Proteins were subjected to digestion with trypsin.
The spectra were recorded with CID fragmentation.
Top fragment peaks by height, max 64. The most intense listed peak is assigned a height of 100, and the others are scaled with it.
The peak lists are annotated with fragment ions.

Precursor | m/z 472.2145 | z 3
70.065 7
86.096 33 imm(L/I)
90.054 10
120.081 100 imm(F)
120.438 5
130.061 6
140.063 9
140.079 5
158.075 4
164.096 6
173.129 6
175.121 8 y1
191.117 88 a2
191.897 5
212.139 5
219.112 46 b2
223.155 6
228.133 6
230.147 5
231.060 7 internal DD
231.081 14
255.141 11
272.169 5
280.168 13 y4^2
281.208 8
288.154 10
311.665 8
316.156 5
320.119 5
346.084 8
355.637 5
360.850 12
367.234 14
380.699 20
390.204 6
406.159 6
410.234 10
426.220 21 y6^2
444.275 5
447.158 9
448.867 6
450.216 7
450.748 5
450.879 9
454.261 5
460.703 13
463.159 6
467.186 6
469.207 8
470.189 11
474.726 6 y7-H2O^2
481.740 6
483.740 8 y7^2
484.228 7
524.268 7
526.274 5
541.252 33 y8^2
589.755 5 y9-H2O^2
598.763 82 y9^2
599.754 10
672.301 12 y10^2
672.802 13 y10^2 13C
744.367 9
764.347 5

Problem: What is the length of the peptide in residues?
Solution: Peptide length = 11 residues.

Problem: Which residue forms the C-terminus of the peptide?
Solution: Residue: arginine (R).

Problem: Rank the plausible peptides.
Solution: AFDDDYEDLRR, probability 0.99

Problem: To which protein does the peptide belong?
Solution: Zinc-dependent metalloprotease (HFX_2780, I3R896), residues 234 to 244.

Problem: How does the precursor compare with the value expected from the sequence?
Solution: The deviation from the calculated m/z of 472.2126 is +4.0 ppm.